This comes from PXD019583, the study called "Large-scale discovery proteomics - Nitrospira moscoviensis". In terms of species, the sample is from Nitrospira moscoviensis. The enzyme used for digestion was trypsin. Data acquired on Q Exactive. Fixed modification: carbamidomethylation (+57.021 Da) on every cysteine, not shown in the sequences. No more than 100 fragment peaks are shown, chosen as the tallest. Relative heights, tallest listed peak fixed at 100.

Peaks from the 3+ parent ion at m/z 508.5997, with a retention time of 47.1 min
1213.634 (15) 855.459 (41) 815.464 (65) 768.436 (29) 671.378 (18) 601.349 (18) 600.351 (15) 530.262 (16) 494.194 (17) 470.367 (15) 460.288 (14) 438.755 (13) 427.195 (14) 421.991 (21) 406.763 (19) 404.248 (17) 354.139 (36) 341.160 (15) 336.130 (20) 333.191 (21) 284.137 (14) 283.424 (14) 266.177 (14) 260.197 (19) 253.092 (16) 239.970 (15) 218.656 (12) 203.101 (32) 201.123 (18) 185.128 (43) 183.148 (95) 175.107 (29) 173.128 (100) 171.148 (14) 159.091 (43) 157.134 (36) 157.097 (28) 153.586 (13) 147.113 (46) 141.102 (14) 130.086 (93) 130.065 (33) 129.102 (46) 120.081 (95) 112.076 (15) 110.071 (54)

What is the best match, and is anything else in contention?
{"TTTDHISPAGPWLK": "99%"}

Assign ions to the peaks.
110.07: imm(H)
129.10: y1-H2O
130.09: y1-NH3
147.11: y1
159.09: imm(W)
175.11: a2
203.10: b2
260.20: y2
336.13: internal TDH-H2O
341.16: internal GPW
354.14: internal TDH
427.20: b8^2
600.35: y5
671.38: y6
768.44: y7
855.46: y8